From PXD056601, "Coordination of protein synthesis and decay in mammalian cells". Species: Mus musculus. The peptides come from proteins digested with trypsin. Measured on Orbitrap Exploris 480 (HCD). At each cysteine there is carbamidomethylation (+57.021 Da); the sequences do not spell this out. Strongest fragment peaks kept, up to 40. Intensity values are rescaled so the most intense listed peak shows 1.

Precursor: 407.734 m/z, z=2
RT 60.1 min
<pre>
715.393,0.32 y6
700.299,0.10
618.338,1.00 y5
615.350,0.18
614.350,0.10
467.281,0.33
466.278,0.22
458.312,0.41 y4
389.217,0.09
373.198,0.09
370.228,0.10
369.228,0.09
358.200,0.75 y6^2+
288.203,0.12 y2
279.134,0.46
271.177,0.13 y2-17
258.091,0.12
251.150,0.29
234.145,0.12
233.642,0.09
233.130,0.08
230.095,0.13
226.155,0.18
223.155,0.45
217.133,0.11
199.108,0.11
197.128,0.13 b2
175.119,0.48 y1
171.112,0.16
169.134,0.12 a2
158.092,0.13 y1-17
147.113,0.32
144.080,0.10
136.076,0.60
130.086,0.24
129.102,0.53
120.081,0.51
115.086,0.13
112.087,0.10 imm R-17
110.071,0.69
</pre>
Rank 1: VPCAVLR (99%)
Molecular formula: C35H63N11O9S | Matched intensity: 35% | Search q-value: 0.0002 | Protein match: Protein THEM6 (Them6, Q80ZW2) | Protein positions: 27-33 | Taxon: Mus musculus | Neutral mass: 813.453 Da | Residues the ladder does not order: A4-V5